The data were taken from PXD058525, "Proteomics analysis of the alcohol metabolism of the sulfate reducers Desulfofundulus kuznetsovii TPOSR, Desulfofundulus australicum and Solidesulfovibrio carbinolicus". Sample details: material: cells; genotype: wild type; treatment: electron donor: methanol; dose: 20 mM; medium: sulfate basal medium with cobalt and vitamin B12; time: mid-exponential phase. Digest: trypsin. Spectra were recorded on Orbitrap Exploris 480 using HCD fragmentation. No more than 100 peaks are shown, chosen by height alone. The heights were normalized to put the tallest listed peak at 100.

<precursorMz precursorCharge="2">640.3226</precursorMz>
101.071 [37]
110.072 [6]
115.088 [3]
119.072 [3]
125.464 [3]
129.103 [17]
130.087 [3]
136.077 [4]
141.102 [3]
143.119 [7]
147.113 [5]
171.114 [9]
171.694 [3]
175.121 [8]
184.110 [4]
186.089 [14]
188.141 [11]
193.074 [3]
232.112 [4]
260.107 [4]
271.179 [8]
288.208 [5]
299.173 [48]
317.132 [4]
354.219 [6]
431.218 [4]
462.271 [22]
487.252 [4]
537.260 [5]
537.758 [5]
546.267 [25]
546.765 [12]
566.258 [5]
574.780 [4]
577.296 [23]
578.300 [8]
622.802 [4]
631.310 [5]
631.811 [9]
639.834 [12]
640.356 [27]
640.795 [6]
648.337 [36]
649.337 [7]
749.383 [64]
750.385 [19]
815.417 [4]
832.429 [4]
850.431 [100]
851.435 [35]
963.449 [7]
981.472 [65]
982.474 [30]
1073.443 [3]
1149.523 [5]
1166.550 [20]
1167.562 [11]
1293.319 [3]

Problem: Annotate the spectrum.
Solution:
175.12: y(1)+
288.21: y(2)+
462.27: y(4)+
577.30: y(5)+
648.34: y(6)+
749.38: y(7)+
850.43: y(8)+
981.47: y(9)+
1166.55: y(11)+
171.11: b(2)+
299.17: b(3)+
832.43: y(8)-H2O+
546.27: y(10)-H2O++
1149.52: y(11)-NH3+
574.78: y(11)-H2O++
143.12: a(2)+
271.18: a(3)+
631.31: parent-H2O++
631.81: parent-NH3++
186.09: GQ internal
232.11: QM-CO internal
260.11: QM internal
317.13: GQM internal
101.07: immonium Q
546.77: y(10)-H2O++ isotope
578.30: y(5)+ isotope
649.34: y(6)+ isotope
750.39: y(7)+ isotope
851.44: y(8)+ isotope
982.47: y(9)+ isotope
1167.56: y(11)+ isotope

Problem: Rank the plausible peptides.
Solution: LGQMTTADSSLR
Confidence in the match: 0.99

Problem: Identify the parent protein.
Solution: Peptidase M15C domain-containing protein (C3Y92_13760, A0A4P6HQ25, Solidesulfovibrio carbinolicus), residues 163 to 174.